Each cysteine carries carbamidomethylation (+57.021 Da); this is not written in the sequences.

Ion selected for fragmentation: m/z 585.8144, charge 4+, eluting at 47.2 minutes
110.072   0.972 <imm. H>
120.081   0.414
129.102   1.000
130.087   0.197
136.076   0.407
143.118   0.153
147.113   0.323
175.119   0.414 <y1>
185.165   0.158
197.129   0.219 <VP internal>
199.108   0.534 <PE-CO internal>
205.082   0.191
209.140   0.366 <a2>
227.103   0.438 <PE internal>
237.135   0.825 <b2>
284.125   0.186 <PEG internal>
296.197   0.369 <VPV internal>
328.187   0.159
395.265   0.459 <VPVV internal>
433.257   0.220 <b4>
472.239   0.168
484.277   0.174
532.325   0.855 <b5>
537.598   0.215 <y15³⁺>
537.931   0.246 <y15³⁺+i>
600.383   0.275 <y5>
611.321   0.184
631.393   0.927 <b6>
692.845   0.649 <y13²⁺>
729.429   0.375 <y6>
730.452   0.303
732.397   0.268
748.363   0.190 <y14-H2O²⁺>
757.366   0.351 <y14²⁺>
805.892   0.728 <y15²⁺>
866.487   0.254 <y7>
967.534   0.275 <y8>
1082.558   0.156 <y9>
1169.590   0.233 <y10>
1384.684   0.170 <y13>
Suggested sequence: HVPVVVVPEGSASDTHEQAILR
Estimated confidence: 0.99
Modifications: none | Elemental formula: C102H166N30O33 | Precursor mass error: +2.2 ppm | Matched intensity: 73% | Bond coverage: 14 of 21 | From protein: Dolichyl-diphosphooligosaccharide--protein glycosyltransferase subunit 2 (RPN2, P04844) | Residues: 268-289 | Measured neutral mass: 2339.228 Da | Residues the ladder does not order: H1-V2, P3-V4, G10-A12, Q18-L21

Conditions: Species of origin: Homo sapiens. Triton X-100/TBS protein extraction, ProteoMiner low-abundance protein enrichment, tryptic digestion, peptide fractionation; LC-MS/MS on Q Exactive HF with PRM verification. Sample conditions: material: liver tissue; method: LC-MS/MS, Q Exactive HF. How were the ions fragmented? By HCD.